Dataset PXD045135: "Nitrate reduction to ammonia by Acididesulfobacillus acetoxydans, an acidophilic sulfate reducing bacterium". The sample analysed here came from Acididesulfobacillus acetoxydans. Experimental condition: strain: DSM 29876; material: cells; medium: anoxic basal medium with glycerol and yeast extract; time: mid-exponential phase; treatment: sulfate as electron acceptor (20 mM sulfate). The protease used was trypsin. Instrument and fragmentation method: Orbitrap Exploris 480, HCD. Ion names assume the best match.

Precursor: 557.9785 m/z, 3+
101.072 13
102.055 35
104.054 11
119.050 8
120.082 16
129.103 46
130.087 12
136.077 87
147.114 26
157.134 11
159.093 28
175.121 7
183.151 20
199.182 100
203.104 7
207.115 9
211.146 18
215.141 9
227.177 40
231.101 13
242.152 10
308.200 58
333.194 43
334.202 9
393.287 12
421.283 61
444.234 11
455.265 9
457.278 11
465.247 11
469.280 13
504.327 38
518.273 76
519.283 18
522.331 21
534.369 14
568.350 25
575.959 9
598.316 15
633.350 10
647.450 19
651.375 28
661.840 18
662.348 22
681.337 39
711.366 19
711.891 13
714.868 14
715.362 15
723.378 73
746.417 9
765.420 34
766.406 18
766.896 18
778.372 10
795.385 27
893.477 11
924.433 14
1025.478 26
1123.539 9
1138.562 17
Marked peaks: 199.182 -> a2, 136.077 -> imm Y, 518.273 -> y4, 723.378 -> y12²⁺, 421.283 -> b4, 308.200 -> internal LPP, 129.103 -> y1-H2O, 333.194 -> y2, 227.177 -> b2, 681.337 -> y5, 102.055 -> imm E, 159.093 -> imm W, 651.375 -> internal PPIITE, 795.385 -> y6, 1025.478 -> y8, 147.114 -> y1, 522.331 -> internal PPIIT, 183.151 -> internal LP-CO, 647.450 -> b6, 211.146 -> internal LP, 1138.562 -> y9, 534.369 -> b5, 714.868 -> y12-NH3²⁺, 924.433 -> y7, 101.072 -> imm Q, 231.101 -> internal TE, 393.287 -> a4, 130.087 -> y1-NH3, 444.234 -> y3-NH3, 215.141 -> internal IT, 203.104 -> internal TE-CO
Sequences that fit:
- LLPPIITENYGQWK, almost certain
Modifications: none
Chemical formula: C80H122N18O21
Precursor error: +6.3 ppm
Intensity explained: 70%
Bonds covered: 10 of 13
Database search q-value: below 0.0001
From protein: Sulfite reductase (NADPH) (DEACI_0669, A0A8S0X3E4)
Species: Acididesulfobacillus acetoxydans
Measured neutral mass: 1670.914 Da
Stretches of unproven order: G11-Q12
Probably mixed in: LAGGVAVIQVGAATETEMKEKK [z=4] - 242.152 -> b3, 469.280 -> b6, 568.350 -> b7, 893.477 -> y7